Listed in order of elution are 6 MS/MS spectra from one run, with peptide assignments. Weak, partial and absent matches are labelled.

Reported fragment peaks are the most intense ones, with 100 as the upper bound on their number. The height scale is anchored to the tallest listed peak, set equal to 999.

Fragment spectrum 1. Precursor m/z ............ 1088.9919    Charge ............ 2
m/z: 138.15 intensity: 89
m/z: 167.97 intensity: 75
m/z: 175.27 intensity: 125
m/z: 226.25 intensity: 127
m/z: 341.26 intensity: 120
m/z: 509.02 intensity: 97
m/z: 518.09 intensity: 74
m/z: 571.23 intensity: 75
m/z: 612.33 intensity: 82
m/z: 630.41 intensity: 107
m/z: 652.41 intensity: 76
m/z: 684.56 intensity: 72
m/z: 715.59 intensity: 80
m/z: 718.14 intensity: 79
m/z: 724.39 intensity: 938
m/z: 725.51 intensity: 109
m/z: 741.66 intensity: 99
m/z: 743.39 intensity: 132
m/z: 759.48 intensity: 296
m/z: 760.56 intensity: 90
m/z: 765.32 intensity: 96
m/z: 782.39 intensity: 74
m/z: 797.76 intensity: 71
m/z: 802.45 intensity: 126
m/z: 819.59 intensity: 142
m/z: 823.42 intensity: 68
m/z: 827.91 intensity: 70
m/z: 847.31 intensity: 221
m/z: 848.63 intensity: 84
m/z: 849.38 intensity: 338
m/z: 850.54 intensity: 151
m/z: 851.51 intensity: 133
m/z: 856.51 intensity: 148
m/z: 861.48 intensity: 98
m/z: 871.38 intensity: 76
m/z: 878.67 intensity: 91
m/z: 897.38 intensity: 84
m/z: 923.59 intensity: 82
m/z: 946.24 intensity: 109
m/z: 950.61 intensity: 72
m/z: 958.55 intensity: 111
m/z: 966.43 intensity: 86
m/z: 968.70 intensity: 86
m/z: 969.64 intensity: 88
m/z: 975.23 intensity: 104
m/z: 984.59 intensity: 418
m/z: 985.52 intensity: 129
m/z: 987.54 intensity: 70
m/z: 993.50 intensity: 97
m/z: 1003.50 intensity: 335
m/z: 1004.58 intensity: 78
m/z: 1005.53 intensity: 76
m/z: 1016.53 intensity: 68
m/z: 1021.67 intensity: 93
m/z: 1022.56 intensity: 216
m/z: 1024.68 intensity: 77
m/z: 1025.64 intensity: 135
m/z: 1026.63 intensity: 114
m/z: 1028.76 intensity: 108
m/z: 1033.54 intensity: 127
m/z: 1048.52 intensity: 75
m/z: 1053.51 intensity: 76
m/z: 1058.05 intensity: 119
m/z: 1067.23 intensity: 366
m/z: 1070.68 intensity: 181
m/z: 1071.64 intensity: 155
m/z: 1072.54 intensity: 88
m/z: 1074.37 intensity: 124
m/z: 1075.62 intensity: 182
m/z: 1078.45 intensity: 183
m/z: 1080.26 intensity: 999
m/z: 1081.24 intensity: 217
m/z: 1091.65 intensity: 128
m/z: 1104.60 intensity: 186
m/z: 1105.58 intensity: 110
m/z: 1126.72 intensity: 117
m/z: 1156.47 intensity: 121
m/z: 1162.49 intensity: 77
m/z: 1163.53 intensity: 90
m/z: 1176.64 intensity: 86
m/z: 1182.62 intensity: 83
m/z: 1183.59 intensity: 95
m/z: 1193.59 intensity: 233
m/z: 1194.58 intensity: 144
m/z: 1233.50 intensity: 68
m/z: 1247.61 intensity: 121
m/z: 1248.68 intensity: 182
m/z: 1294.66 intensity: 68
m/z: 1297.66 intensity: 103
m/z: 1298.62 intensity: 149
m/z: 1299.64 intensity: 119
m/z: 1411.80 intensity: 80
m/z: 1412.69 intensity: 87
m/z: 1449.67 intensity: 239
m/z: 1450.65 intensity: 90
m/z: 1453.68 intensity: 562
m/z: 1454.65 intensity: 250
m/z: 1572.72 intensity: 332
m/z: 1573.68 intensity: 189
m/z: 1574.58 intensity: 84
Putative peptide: no peptide assigned

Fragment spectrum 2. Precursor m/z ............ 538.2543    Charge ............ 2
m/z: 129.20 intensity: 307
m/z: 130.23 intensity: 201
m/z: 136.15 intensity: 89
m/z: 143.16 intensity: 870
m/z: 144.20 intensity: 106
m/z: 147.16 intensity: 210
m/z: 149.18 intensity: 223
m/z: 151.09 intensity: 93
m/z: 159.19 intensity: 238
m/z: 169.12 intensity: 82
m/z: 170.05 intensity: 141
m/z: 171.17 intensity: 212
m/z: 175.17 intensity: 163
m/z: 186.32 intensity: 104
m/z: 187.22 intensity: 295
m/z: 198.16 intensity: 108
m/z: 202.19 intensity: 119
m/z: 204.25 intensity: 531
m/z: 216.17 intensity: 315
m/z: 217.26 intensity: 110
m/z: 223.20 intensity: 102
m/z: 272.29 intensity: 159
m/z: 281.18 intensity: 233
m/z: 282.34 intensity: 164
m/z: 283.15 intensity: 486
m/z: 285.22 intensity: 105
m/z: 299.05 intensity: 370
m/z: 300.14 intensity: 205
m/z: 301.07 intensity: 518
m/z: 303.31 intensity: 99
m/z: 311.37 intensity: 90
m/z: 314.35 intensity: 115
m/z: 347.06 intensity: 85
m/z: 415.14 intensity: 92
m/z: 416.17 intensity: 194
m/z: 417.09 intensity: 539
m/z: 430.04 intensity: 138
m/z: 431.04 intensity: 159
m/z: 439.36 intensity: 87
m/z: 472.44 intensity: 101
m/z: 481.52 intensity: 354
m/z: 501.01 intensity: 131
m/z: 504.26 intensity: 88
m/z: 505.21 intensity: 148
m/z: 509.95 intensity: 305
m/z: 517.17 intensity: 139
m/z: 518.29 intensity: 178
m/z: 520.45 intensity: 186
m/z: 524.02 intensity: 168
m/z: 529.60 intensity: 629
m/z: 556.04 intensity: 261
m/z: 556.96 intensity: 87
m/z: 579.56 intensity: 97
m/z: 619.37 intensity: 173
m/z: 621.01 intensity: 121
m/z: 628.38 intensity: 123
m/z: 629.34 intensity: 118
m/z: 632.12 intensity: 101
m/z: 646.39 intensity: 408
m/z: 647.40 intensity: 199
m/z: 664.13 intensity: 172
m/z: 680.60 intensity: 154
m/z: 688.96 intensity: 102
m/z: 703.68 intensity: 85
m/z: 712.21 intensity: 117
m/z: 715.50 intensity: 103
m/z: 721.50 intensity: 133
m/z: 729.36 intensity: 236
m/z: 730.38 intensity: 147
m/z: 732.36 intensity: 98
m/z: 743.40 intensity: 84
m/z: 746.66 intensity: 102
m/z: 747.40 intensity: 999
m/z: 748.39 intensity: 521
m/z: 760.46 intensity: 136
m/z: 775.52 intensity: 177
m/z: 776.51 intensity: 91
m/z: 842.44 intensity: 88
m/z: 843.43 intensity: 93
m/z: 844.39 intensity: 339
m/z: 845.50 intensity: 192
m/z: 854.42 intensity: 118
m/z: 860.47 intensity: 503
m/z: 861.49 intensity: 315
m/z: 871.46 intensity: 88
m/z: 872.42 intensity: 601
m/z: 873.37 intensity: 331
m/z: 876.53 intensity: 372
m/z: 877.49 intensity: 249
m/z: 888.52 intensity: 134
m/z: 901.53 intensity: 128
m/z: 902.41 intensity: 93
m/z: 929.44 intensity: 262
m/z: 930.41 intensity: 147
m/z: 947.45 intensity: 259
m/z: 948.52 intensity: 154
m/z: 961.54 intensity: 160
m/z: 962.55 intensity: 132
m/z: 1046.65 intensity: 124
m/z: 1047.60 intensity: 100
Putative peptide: GGTLTQYEGK + a sodium ion in place of a proton (+21.982 Da) (site open)
Confidence in the match: 90%
Next best: n/a
Annotated peaks:
747.40 y(6)
529.60 parent-H2O++
872.42 b(8)
204.25 y(2)
748.39 y(6) 13C
860.47 y(7)
646.39 y(5)
481.52 y(8)++
873.37 b(8) 13C
861.49 y(7) 13C
216.17 b(3)
129.20 y(1)-H2O
509.95 y(9)++
187.22 y(2)-NH3
929.44 b(9)
729.36 y(6)-H2O
147.16 y(1)
647.40 y(5) 13C
518.29 y(4)
961.54 y(8)
930.41 b(9) 13C
721.50 b(7)
628.38 y(5)-H2O
854.42 b(8)-H2O
198.16 b(3)-H2O
843.43 y(7)-NH3
136.15 Y immonium
842.44 y(7)-H2O

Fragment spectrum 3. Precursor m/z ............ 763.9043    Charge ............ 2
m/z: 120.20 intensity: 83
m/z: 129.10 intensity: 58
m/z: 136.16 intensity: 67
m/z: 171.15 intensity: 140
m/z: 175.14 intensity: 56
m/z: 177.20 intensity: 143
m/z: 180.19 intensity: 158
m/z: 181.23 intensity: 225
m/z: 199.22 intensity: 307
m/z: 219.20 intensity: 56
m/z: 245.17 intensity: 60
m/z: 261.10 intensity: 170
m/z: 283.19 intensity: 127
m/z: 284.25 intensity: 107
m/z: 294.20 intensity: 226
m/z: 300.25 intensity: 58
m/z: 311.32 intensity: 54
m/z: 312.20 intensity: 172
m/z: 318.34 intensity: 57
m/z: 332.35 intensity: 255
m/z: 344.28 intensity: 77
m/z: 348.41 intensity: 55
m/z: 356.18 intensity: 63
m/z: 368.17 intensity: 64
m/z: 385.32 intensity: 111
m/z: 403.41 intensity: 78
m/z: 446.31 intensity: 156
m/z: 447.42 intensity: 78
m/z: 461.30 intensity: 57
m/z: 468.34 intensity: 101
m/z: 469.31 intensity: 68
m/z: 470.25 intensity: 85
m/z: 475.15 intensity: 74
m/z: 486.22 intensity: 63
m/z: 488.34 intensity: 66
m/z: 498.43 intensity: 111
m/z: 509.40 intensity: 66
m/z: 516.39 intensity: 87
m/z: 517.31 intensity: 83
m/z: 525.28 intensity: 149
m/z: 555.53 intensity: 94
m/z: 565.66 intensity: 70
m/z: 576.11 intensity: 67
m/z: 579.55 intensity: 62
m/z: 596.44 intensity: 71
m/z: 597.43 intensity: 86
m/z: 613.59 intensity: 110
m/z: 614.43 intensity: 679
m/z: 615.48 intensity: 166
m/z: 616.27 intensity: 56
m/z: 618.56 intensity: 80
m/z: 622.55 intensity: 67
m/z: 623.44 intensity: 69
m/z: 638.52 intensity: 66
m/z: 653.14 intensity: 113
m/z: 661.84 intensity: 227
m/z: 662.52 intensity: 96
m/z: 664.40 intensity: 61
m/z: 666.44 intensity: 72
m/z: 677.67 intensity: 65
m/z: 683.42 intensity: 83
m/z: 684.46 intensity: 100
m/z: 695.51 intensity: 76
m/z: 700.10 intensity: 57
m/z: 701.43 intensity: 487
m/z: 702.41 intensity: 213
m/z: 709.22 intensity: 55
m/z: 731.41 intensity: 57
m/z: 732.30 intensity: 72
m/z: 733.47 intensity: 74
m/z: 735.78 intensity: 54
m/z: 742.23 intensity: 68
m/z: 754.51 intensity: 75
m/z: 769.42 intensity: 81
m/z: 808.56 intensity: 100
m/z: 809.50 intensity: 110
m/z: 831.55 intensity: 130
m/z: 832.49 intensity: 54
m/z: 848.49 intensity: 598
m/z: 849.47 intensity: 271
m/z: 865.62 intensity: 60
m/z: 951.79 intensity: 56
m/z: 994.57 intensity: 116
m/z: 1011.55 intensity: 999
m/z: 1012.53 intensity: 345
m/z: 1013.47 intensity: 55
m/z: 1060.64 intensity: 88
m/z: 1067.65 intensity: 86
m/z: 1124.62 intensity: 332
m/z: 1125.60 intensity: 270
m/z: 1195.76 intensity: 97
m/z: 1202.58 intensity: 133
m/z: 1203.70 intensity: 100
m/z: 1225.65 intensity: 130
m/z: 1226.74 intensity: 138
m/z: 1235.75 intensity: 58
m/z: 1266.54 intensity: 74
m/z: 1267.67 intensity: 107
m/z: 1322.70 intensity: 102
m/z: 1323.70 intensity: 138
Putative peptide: none found

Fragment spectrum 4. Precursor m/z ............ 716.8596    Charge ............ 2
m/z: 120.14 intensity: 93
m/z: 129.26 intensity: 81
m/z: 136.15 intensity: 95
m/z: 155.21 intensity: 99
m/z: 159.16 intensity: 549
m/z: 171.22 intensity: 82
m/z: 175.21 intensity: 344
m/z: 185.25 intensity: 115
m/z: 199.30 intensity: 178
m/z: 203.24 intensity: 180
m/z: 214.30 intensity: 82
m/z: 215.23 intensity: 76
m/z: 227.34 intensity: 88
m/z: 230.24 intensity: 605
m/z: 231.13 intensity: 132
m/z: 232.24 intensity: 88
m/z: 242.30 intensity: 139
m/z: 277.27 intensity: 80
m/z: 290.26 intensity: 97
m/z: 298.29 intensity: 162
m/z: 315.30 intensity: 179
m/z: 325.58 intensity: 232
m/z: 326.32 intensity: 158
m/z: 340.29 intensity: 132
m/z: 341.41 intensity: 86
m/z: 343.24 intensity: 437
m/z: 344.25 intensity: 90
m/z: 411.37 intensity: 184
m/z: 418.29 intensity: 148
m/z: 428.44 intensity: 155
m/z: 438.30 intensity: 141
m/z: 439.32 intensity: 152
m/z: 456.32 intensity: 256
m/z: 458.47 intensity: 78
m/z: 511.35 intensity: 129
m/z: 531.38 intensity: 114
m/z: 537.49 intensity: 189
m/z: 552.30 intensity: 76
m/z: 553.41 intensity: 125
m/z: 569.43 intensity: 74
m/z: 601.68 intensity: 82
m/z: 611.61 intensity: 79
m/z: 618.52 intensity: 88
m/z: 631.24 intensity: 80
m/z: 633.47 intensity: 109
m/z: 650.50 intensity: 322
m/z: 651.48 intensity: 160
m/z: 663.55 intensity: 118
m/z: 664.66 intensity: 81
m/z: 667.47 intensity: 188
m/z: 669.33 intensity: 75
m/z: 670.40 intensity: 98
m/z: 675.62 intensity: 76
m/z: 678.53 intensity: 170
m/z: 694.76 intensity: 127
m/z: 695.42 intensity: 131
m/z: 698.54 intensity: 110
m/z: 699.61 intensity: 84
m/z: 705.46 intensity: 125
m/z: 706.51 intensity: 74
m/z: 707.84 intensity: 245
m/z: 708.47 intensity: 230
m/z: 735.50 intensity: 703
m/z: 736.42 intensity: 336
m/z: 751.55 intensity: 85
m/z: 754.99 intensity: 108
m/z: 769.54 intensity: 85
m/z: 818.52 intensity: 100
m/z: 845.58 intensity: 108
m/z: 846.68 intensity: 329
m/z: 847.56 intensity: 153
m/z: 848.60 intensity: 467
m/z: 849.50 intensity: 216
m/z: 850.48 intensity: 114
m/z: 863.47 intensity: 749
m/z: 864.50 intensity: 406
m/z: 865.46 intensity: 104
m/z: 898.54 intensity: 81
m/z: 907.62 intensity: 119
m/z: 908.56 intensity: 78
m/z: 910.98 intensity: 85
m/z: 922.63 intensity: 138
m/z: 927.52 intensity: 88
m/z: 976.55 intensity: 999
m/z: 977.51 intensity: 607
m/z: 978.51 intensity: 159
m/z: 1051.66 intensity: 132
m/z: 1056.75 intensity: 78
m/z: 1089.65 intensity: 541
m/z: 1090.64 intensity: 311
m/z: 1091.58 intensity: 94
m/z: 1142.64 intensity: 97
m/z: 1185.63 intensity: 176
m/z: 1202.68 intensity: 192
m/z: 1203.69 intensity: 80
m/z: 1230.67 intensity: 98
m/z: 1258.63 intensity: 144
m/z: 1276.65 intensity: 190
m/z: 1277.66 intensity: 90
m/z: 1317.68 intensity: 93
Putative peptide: VMEETLSYLLGR + a sodium ion in place of a proton (+21.982 Da) (site open)
Confidence in the match: 40%
Next best: another sequence or form, probability 60%
Annotated peaks:
175.21 y(1)
707.84 parent-H2O++
708.47 y(6)
1202.68 y(10)
667.47 y(11)++
411.37 y(7)++
203.24 a(2)
1185.63 y(10)-NH3
1258.63 b(11)
922.63 y(8)
1051.66 y(9)
511.35 b(4)
136.15 Y immonium
1203.69 y(10) 13C
458.47 y(4)

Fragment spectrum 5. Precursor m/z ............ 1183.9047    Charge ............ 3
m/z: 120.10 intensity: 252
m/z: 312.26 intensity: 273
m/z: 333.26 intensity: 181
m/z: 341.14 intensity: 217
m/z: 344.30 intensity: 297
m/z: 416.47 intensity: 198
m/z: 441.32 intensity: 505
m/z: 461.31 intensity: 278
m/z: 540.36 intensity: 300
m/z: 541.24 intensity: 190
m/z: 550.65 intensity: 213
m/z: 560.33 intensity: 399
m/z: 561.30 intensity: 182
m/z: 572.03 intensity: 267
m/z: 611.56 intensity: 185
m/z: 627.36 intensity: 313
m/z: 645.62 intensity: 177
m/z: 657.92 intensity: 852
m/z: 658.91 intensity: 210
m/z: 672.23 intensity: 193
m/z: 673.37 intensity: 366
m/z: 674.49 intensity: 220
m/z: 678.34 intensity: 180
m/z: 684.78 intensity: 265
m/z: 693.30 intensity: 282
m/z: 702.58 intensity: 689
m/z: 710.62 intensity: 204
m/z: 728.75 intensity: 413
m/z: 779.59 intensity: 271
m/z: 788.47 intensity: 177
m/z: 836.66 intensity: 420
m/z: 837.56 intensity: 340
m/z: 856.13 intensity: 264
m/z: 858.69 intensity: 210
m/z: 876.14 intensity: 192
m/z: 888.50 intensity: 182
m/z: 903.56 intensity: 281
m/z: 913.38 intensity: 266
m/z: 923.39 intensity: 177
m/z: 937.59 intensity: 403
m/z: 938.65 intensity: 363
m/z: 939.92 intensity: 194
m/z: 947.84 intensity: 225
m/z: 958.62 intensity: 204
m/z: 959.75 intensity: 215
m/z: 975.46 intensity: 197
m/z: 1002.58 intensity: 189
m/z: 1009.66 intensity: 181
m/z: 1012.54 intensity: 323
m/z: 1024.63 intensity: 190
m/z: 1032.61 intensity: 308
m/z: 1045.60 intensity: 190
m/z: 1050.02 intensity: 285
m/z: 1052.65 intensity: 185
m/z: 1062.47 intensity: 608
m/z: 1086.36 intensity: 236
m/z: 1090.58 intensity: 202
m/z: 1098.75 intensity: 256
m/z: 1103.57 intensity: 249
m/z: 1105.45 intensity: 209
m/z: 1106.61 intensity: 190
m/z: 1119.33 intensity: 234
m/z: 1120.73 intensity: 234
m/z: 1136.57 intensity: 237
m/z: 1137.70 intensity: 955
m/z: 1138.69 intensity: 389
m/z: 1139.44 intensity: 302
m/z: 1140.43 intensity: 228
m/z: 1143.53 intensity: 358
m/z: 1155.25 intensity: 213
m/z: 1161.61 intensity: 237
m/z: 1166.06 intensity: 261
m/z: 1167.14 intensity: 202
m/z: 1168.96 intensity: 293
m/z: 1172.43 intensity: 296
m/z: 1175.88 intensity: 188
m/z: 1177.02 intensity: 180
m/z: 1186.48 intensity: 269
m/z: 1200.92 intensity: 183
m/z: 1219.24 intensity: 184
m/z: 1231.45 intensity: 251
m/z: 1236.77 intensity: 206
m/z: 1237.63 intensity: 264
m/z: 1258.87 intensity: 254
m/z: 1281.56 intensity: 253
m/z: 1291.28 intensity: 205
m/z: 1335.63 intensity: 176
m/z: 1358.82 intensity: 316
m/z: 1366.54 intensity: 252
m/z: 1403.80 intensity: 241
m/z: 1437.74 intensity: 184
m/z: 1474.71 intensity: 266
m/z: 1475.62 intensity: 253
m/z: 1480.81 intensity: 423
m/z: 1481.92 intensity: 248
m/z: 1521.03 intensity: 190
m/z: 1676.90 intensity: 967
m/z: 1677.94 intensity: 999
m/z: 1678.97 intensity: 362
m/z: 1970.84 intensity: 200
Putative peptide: ATIANM[+57.0215]C[+57.0215]PEYGATAAFFPVDEVSITYLVQTGR
Confidence in the match: 65%
Next best: ATIANMC[+57.0215]PE[+57.0215]YGATAAFFPVDEVSITYLVQTGR, probability 5%; another sequence or form, probability 30%
Annotated peaks (first sequence):
1677.94 y(15) 13C
1676.90 y(15)
1137.70 y(10)
1480.81 y(13)
836.66 y(7)
937.59 y(8)
560.33 y(5)
1138.69 y(10) 13C
673.37 y(6)
1143.53 y(21)++
1012.54 y(18)-H2O++
1032.61 y(9)-H2O
903.56 y(16)-H2O++
461.31 y(4)
1098.75 y(20)-H2O++
1366.54 y(25)++
120.10 F immonium
1481.92 y(13) 13C
1236.77 y(11)
1970.84 b(18)
1045.60 b(9)
888.50 a(8)
561.30 y(5) 13C
333.26 y(3)

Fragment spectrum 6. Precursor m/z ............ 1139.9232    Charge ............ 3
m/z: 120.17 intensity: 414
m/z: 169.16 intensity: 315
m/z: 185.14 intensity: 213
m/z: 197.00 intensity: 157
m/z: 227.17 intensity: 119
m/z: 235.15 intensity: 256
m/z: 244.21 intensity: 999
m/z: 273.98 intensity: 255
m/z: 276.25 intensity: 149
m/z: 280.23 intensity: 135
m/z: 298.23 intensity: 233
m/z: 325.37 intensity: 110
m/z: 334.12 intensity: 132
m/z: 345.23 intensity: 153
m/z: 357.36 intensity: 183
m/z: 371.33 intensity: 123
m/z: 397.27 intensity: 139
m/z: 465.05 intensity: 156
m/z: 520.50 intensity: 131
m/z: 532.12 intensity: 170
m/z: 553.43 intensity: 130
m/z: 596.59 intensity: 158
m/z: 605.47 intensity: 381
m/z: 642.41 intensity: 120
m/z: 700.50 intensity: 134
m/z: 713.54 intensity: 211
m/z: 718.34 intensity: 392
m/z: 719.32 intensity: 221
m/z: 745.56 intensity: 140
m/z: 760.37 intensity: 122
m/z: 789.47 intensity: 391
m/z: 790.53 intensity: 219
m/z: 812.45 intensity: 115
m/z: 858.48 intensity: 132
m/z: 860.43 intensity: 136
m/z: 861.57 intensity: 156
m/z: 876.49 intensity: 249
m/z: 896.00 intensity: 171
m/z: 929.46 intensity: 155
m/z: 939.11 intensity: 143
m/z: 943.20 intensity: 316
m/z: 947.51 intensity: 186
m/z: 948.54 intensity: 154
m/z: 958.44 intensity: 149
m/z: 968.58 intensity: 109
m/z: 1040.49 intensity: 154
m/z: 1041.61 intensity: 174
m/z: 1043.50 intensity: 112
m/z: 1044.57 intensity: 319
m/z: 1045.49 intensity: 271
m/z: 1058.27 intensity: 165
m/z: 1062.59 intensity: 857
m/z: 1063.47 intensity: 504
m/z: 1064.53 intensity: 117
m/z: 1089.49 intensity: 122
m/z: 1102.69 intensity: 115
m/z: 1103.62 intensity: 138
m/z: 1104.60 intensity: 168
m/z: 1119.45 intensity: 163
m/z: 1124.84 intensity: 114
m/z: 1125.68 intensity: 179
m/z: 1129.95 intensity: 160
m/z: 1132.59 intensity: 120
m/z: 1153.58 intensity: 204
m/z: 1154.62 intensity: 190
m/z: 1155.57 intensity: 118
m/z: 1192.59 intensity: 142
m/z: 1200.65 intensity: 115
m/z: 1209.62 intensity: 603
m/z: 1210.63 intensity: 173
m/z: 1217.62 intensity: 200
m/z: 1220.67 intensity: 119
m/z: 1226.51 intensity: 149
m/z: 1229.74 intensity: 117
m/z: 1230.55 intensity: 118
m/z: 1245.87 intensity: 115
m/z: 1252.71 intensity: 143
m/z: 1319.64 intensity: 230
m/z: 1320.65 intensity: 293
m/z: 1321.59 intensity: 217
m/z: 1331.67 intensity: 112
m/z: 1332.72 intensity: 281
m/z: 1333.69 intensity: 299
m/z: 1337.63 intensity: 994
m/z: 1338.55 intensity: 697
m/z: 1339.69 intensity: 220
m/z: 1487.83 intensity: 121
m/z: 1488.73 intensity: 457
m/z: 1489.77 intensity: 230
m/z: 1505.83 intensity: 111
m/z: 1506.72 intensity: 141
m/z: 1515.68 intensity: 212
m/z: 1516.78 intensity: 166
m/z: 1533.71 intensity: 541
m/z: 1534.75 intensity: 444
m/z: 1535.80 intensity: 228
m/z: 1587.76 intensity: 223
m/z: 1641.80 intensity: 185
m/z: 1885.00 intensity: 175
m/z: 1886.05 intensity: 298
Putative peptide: HPQELLASADFQPVPSIVGVN[+0.9840]NNEFGWLIPK
Confidence in the match: 80%
Next best: HPQELLASADFQPVPSIVGVNN[+0.9840]NEFGWLIPK, probability 5%; HPQELLASADFQPVPSIVGVNNN[+0.9840]EFGWLIPK, probability 5%
Annotated peaks (first sequence):
244.21 y(2)
1337.63 b(12)
1062.59 b(10)
1338.55 b(12) 13C
1209.62 b(11)
1533.71 b(14)
1063.47 b(10) 13C
1488.73 y(13)
1534.75 b(14) 13C
120.17 F immonium
718.34 b(6)
789.47 b(7)
605.47 b(11)++ or b(5)
1044.57 b(10)-H2O
943.20 y(17)++
1320.65 b(12)-NH3
1332.72 y(11)
235.15 b(2)
876.49 b(8)
1489.77 y(13) 13C
1319.64 b(12)-H2O
1587.76 y(14) or b(29)++
719.32 b(6) 13C
790.53 b(7) 13C
1321.59 b(12)-NH3 13C
713.54 y(6)
1217.62 y(10)
947.51 b(9)
357.36 y(3) or y(6)++
1885.00 y(17)
1210.63 b(11) 13C
929.46 b(9)-H2O
345.23 b(3)-H2O
1192.59 b(11)-NH3
1103.62 y(9)
860.43 y(7)
700.50 b(6)-H2O
858.48 b(8)-H2O
227.17 y(2)-NH3
1200.65 y(10)-NH3
1043.50 b(20)++
1505.83 a(14)

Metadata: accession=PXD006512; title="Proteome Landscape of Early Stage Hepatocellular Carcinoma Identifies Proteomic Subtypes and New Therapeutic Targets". The sample derives from Homo sapiens. Proteolysis: trypsin. Spectra were acquired by HCD fragmentation; the instrument was Orbitrap Fusion. Fragments were measured at unit resolution, so match them within 0.5 m/z.